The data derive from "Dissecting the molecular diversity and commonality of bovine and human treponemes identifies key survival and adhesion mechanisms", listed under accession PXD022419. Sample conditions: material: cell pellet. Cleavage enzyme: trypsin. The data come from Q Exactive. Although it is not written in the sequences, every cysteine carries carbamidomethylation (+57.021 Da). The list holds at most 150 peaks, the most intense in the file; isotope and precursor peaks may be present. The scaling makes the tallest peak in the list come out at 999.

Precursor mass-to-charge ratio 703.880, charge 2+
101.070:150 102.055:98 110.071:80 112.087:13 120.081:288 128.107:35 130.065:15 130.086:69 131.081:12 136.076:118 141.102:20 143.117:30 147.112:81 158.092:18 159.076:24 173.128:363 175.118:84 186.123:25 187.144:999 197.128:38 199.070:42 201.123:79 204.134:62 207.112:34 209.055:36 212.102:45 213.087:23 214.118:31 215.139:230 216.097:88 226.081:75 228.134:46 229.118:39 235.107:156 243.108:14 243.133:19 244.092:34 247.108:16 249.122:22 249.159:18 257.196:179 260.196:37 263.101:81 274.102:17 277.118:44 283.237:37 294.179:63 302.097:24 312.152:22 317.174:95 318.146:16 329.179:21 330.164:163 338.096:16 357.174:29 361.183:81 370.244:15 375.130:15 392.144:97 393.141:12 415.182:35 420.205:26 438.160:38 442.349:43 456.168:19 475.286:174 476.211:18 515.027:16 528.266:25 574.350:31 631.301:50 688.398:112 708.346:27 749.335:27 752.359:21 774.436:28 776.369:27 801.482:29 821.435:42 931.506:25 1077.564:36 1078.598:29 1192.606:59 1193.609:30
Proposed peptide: TLDFEINVSQLK
P(correct): 99%
Modifications: none; Elemental formula: C63H103N15O21; Calculated mass: 1405.7453 Da; Backbone bonds with an ion: 8 of 11; Measured neutral mass: 1405.745 Da
Ion assignments:
y1	147.112
y2	260.196
y4	475.286
y5	574.350
y6	688.398
y7	801.482
y10	1192.606
b2	215.139
b3	330.164
y1-17	130.086
y3-18	370.244
b2-18	197.128
b3-18	312.152
a2	187.144
internal NV-28	186.123
internal LD-28	201.123
internal NV	214.118
internal SQ	216.097
internal IN	228.134
internal LD	229.118
internal DF-28	235.107
internal EI	243.133
internal FE-28	249.122
internal DF	263.101
internal FE	277.118
internal SQL	329.179
internal EIN	357.174
internal DFE	392.144
imm(Q)	101.070
imm(E)	102.055
imm(F)	120.081
y10 M+1	1193.609